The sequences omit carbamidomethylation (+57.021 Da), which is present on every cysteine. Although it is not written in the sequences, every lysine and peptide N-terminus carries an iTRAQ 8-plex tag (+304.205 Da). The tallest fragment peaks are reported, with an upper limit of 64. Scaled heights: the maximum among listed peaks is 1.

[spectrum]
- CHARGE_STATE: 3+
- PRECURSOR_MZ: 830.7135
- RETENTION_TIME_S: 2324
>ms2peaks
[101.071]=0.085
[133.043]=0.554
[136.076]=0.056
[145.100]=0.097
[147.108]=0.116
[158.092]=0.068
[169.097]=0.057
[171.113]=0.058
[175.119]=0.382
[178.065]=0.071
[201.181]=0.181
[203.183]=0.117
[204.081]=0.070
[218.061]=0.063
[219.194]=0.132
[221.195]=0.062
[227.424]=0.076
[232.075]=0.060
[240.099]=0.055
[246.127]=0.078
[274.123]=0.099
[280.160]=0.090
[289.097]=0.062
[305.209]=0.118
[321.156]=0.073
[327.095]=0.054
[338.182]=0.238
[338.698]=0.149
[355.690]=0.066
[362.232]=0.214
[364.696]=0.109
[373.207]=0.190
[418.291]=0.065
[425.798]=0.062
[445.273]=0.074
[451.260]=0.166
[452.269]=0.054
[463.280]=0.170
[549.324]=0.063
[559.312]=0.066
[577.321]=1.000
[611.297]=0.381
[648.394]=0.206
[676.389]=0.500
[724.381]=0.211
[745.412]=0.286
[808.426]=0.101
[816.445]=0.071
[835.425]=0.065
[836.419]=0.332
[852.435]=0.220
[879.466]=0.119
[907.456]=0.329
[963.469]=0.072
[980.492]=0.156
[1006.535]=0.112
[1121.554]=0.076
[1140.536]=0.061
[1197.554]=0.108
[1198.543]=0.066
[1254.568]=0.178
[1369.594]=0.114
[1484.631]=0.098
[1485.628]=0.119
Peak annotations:
- 175.119: y1
- 338.182: y2
- 451.260: y3
- 611.297: y4
- 724.381: y5
- 852.435: y6
- 980.492: y7
- 1140.536: y8
- 1197.554: y9
- 1254.568: y10
- 1369.594: y11
- 1484.631: y12
- 362.232: b1
- 463.280: b2
- 577.321: b3
- 676.389: b4
- 836.419: b5
- 907.456: b6
- 1006.535: b7
- 1121.554: b8
- 158.092: y1-NH3
- 321.156: y2-NH3
- 835.425: y6-NH3
- 963.469: y7-NH3
- 445.273: b2-H2O
- 559.312: b3-H2O
- 549.324: a3
- 648.394: a4
- 808.426: a5
- 879.466: a6
- 171.113: AV internal
- 204.081: CA-CO internal
- 218.061: GC internal
- 232.075: CA internal
- 246.127: LC-CO internal
- 274.123: LC internal
- 289.097: CQ internal
- 101.071: imm(Q)
- 133.043: imm(C(cam))
- 136.076: imm(Y)
- 305.209: intact tag
- 1485.628: y12 isotope
Best candidate: GTNVCAVDN(deam)GGCQQLCLYR (prob. 90%)
Mods: deamidation on N9; Calculated mass: 2489.1404 Da; Mass error: -8.7 ppm; Intensity explained: 77%; Bonds covered: 18 of 18; Precursor neutral mass: 2489.119 Da; Stretches of unproven order: none

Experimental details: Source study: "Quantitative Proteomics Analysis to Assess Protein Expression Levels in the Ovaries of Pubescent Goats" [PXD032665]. The sample material stems from Capra hircus. Recorded for this sample: strain: Anhui white goat; material: ovary; itraq mix: prepubertal and pubertal ovaries. The peptides result from digestion with trypsin. Analysis was carried out on Q Exactive HF.